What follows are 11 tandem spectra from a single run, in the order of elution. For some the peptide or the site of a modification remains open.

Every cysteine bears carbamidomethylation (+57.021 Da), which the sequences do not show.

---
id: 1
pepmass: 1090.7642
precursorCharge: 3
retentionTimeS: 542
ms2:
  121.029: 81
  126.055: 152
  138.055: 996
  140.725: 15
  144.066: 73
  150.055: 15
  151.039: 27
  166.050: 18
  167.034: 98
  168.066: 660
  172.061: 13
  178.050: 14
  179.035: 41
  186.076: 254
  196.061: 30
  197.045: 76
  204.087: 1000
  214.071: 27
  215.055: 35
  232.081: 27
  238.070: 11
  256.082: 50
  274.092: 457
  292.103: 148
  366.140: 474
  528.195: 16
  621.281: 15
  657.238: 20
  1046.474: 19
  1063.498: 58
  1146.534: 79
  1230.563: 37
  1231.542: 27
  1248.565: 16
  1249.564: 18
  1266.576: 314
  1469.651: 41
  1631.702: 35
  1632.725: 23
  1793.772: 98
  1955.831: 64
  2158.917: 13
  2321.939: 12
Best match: none found
Measured neutral mass: 3269.271 Da

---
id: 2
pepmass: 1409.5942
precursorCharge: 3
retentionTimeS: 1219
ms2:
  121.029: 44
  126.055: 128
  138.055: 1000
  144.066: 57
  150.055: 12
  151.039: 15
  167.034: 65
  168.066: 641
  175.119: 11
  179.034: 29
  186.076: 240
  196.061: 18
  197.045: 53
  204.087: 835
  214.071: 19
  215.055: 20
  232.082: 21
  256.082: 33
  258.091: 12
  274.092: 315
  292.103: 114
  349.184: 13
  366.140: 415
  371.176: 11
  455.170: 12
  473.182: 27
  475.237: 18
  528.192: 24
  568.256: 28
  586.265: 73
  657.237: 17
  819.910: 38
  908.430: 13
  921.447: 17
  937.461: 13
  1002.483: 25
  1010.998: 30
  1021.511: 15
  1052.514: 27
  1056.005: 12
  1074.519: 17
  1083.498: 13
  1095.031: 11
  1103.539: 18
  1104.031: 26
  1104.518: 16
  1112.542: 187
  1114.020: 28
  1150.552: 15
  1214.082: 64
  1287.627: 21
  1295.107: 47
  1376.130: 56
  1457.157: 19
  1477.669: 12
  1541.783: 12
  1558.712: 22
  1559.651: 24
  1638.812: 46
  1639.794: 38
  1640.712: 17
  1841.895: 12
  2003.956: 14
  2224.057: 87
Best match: IPCSQPPQIEHGTIN[Glycan:HexNAc4Hex5NeuAc2]SSR isolated at M+1, highly likely
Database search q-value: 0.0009; Protein: Complement factor H (CFH, P08603); Location: 868-885; Measured neutral mass: 4225.761 Da (M+1 peak)
Interpreted peaks:
175.119  y1
349.184  y3
371.176  b3
586.265  b5
908.430  b8
1021.511  b9
1150.552  b10
1287.627  b11
568.256  b5-H2O
138.055  HexNAc fragment
144.066  HexNAc fragment
168.066  HexNAc-2H2O
186.076  HexNAc-H2O
204.087  HexNAc
274.092  NeuAc-H2O
292.103  NeuAc
366.140  HexHexNAc
528.192  Hex2HexNAc
657.237  HexHexNAcNeuAc
1010.998  Y0 2+
1112.542  Y1 2+
1214.082  Y2 2+
1295.107  Y3 2+
1376.130  Y4 2+
1457.157  Y5 2+
2224.057  Y1
258.091  int PC
473.182  int PCSQ

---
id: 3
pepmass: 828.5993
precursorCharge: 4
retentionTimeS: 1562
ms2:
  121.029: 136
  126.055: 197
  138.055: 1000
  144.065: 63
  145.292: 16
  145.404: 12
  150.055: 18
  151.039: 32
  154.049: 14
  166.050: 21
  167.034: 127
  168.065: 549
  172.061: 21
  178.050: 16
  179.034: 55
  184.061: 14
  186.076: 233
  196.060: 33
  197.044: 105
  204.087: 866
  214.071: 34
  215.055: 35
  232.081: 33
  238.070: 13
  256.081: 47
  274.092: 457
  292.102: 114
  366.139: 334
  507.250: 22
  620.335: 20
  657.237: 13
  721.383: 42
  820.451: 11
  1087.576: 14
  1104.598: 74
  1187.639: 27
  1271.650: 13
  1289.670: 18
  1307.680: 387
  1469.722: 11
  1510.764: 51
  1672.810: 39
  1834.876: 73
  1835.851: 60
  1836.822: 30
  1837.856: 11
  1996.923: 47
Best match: GLN[Glycan:HexNAc4Hex5NeuAc2]VTLSSTGR isolated at M+2, highly likely
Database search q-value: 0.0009; Measured neutral mass: 3310.368 Da (M+2 peak)
Interpreted peaks:
507.250  y5
620.335  y6
721.383  y7
820.451  y8
138.055  HexNAc fragment
144.065  HexNAc fragment
168.065  HexNAc-2H2O
186.076  HexNAc-H2O
204.087  HexNAc
274.092  NeuAc-H2O
292.102  NeuAc
366.139  HexHexNAc
657.237  HexHexNAcNeuAc
1104.598  Y0
1307.680  Y1
1510.764  Y2
1672.810  Y3
1834.876  Y4
1996.923  Y5

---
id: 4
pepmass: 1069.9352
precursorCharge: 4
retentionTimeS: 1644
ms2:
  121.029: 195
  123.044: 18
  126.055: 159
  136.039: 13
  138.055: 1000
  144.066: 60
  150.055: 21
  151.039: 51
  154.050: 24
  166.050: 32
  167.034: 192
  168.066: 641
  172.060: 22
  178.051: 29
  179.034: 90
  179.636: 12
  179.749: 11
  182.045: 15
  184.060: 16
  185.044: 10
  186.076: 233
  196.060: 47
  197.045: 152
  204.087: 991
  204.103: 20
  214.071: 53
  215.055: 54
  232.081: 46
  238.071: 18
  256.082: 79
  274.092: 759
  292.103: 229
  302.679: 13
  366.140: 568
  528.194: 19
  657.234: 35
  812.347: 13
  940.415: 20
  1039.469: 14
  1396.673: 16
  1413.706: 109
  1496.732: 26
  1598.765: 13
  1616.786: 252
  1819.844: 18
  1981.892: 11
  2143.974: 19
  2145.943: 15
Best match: unassigned
Measured neutral mass: 4275.712 Da

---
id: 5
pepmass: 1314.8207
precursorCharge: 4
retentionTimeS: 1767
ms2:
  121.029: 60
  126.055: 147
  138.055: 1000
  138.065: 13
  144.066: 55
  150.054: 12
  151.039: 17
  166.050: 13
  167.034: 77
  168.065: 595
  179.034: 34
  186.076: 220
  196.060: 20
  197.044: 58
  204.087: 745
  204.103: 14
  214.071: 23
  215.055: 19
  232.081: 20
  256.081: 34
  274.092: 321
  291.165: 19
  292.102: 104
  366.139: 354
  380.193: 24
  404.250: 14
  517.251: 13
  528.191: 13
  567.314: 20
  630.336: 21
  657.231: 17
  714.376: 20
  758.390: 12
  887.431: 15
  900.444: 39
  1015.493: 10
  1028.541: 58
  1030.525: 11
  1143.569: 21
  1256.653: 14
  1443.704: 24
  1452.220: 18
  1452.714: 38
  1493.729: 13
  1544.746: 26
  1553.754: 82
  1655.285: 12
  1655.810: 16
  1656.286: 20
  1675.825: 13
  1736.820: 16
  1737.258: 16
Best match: ELHHLQEQNVSNAFLDKGEFYIGSK plus an N-glycan near 2353 Da; its composition is open, highly likely
Measured neutral mass: 5255.254 Da
Interpreted peaks:
291.165  y3
404.250  y4
567.314  y5
714.376  y6
900.444  y8
1028.541  y9
1143.569  y10
1256.653  y11
1675.825  y15
380.193  b3
517.251  b4
630.336  b5
758.390  b6
887.431  b7
1015.493  b8
138.055  HexNAc fragment
144.066  HexNAc fragment
168.065  HexNAc-2H2O
186.076  HexNAc-H2O
204.087  HexNAc
366.139  HexHexNAc
528.191  Hex2HexNAc
1452.220  Y0 2+
1553.754  Y1 2+
1655.285  Y2 2+
1452.714  Y0 2+ iso1

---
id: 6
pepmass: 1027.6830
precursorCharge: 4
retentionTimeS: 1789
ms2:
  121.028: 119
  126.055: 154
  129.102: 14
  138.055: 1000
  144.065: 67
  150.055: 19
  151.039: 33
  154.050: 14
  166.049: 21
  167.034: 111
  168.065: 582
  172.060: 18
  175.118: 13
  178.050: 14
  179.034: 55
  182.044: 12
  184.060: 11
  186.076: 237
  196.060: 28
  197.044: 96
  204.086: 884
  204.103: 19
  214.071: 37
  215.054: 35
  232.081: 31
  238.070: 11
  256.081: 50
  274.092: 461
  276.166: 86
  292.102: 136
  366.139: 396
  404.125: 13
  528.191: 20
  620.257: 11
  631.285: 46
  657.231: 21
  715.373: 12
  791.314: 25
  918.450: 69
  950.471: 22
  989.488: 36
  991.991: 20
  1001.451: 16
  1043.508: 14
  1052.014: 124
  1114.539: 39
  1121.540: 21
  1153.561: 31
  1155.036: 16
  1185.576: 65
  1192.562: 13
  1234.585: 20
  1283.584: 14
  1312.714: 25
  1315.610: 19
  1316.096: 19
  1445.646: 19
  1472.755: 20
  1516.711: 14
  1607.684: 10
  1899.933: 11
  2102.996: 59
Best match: KVCQDCPLLAPLNDTR, glycosylated (about 2206 Da of glycan, composition uncertain), taking the precursor as the M+2 isotope peak, highly likely
Measured neutral mass: 4106.703 Da
Interpreted peaks:
175.118  y1
276.166  y2
715.373  y6
631.285  b5
791.314  b6
1001.451  b8
1114.539  b9
1185.576  b10
138.055  HexNAc fragment
144.065  HexNAc fragment
168.065  HexNAc-2H2O
186.076  HexNAc-H2O
204.086  HexNAc
274.092  NeuAc-H2O
292.102  NeuAc
366.139  HexHexNAc
528.191  Hex2HexNAc
657.231  HexHexNAcNeuAc
950.471  Y0 2+
1052.014  Y1 2+
1153.561  Y2 2+
1234.585  Y3 2+
1315.610  Y4 2+
1899.933  Y0
2102.996  Y1
404.125  int CQD

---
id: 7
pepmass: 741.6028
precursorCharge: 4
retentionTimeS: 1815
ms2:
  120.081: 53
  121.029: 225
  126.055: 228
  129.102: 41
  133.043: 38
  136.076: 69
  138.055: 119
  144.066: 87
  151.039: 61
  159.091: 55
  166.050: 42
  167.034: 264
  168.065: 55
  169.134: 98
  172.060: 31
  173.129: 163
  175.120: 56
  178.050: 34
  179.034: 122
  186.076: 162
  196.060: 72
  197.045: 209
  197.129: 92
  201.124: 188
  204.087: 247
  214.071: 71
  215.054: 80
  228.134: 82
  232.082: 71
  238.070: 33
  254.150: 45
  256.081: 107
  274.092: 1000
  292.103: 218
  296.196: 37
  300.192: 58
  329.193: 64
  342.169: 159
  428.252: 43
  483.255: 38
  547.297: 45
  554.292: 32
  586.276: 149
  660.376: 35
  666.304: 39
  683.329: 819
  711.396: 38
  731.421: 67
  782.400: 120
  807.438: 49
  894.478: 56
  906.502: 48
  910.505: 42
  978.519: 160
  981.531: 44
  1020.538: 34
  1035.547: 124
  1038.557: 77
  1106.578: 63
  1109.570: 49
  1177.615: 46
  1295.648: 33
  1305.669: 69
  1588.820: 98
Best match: unassigned
Measured neutral mass: 2962.382 Da

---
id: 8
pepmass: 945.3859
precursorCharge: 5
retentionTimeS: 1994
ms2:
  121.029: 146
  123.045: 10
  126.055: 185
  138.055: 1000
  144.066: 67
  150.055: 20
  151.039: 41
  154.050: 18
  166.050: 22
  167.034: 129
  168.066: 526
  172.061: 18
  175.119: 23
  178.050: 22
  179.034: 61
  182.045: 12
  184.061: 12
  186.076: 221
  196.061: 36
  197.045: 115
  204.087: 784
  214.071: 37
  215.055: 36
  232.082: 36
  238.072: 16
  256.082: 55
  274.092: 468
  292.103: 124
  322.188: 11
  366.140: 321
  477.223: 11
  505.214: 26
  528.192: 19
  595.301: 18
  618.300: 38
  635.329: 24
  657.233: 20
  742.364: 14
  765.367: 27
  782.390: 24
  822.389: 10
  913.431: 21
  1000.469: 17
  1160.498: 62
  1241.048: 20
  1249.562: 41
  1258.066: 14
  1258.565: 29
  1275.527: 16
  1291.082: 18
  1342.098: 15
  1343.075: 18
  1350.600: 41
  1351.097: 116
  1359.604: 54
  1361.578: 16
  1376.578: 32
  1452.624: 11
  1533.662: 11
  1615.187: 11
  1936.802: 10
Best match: QQQHLFGSNVTDCSGNFCLFR, glycosylated (about 2206 Da of glycan, composition uncertain), taking the precursor as the M+2 isotope peak, highly likely
Measured neutral mass: 4721.893 Da
Interpreted peaks:
175.119  y1
322.188  y2
595.301  y4
742.364  y5
913.431  y7
1000.469  y8
1160.498  y9
1275.527  y10
1376.578  y11
635.329  b5
782.390  b6
505.214  b4-NH3
618.300  b5-NH3
765.367  b6-NH3
822.389  b7-NH3
138.055  HexNAc fragment
144.066  HexNAc fragment
168.066  HexNAc-2H2O
186.076  HexNAc-H2O
204.087  HexNAc
274.092  NeuAc-H2O
292.103  NeuAc
366.140  HexHexNAc
528.192  Hex2HexNAc
657.233  HexHexNAcNeuAc
1258.066  Y0 2+
1359.604  Y1 2+
1258.565  Y0 2+ iso1

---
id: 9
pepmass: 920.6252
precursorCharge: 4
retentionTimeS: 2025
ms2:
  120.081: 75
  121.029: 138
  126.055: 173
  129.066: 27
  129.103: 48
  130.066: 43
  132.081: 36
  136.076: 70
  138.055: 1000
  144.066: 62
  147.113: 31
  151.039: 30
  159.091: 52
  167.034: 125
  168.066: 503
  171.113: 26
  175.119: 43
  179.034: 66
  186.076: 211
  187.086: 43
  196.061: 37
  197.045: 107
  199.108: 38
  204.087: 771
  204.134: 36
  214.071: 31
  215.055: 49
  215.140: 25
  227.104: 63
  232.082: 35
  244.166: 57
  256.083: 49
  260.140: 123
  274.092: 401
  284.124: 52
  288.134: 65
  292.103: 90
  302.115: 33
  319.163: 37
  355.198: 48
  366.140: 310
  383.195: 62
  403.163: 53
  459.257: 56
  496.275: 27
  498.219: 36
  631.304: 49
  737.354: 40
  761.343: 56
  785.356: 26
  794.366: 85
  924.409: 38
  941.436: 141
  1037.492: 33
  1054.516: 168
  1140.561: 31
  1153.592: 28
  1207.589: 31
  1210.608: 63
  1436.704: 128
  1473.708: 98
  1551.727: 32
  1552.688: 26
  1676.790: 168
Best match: GAFISN[Glycan:HexNAc4Hex5NeuAc2]FSMTVDGK isolated at M+1, highly likely
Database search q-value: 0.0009; Protein: Inter-alpha-trypsin inhibitor heavy chain H2 (ITIH2, P19823); Location: 113-126; Measured neutral mass: 3678.472 Da (M+1 peak)
Interpreted peaks:
147.113  y1
204.134  y2
319.163  y3
260.140  y5 2+
129.066  b2
737.354  b7
129.103  y1-H2O
138.055  HexNAc fragment
144.066  HexNAc fragment
168.066  HexNAc-2H2O
186.076  HexNAc-H2O
204.087  HexNAc
274.092  NeuAc-H2O
292.103  NeuAc
366.140  HexHexNAc
1473.708  Y0
1676.790  Y1
120.081  immonium F

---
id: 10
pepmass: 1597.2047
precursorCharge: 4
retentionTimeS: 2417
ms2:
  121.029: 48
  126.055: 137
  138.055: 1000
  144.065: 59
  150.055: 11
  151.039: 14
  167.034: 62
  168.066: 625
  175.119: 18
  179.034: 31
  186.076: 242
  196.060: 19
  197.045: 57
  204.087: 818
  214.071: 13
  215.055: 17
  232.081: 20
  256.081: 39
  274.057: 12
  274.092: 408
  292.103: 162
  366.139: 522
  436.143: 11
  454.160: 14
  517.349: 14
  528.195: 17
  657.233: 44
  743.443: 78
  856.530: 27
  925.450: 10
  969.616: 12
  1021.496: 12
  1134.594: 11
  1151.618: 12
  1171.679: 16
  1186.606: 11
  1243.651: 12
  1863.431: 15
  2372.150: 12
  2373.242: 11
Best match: no confident match
Measured neutral mass: 6384.790 Da

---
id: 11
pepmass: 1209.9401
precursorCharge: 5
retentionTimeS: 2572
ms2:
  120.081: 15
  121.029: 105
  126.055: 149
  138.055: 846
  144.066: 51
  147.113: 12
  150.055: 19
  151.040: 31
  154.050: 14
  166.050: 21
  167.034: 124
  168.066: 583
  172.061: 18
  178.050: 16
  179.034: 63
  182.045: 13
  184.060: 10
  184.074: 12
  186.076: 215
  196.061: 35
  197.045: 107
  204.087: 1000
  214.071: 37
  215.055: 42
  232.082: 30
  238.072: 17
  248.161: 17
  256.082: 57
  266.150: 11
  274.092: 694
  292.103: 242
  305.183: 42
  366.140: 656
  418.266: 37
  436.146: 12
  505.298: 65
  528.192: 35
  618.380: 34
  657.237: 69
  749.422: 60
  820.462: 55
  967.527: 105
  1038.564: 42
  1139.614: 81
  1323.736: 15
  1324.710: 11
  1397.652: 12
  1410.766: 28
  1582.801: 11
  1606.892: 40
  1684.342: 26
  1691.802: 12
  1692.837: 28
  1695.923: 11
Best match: none found
Measured neutral mass: 6044.664 Da

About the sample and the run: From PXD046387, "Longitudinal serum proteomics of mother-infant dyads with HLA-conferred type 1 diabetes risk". The sample is from Homo sapiens. Sample conditions: material: serum; clinical group: HLA-conferred type 1 diabetes risk; time: time of delivery. The proteins had been digested by trypsin. Acquired on Q Exactive HF with HCD.